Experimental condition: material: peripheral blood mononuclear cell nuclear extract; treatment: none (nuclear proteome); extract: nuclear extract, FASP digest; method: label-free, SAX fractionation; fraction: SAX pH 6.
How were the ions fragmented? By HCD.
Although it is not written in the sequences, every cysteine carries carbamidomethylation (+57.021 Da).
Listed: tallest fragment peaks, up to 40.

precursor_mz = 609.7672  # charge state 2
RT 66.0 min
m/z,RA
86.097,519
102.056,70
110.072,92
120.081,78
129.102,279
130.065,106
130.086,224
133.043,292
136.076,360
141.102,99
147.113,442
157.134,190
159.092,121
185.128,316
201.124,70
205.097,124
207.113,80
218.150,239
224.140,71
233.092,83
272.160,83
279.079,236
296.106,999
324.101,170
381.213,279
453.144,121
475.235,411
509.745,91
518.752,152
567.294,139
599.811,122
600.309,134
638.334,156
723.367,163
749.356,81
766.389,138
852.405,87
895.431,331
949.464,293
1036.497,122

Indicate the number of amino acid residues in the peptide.
Its length is 9 residues.

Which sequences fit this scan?
1. CYEQAWYAK - 99%

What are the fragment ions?
296.106 [a2]; 147.113 [y1]; 136.076 [Y immonium]; 895.431 [y7]; 133.043 [a1]; 129.102 [y1-H2O]; 381.213 [y3]; 218.150 [y2]; 130.086 [y1-NH3]; 324.101 [b2]; 638.334 [y5]; 567.294 [y4]; 766.389 [y6]; 159.092 [W immonium]; 453.144 [b3]; 749.356 [y6-NH3]; 201.124 [y2-NH3]; 102.056 [E immonium]

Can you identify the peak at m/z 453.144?
The identity of the m/z 453.144 peak is b3: the first 3 residues (CYE), charge 1+.

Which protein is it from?
Transformation/transcription domain-associated protein (TRRAP, Q9Y4A5), residues 1149 to 1157.